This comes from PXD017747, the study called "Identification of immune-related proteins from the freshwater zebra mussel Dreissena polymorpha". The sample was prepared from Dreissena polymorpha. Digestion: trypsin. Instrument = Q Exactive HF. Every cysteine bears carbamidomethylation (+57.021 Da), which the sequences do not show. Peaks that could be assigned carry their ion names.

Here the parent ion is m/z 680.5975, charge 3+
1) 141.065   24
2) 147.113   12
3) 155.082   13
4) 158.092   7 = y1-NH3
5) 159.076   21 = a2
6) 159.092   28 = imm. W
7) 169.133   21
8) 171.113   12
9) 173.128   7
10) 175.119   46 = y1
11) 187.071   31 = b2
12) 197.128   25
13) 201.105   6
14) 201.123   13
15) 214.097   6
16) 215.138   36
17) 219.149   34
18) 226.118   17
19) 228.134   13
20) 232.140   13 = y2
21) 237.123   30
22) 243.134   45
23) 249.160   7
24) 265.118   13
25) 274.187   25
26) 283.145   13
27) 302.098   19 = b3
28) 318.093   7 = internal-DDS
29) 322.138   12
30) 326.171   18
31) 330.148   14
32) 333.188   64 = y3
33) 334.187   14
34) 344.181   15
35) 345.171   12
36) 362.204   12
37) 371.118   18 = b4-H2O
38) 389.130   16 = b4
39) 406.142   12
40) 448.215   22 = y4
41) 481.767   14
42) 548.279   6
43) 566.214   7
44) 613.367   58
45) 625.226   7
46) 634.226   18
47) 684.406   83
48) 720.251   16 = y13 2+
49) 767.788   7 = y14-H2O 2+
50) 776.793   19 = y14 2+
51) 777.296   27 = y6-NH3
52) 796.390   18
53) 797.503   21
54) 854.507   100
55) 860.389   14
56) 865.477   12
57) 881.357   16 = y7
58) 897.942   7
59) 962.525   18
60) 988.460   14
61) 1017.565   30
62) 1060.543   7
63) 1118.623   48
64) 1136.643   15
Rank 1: ADDSVLGDAGGYSCWDTGR with a potassium ion in place of a proton (+37.956 Da); the site is not settled
ID confidence: 90%
Other possibilities: n/a
Taxon: Dreissena polymorpha | Measured neutral mass: 2038.771 Da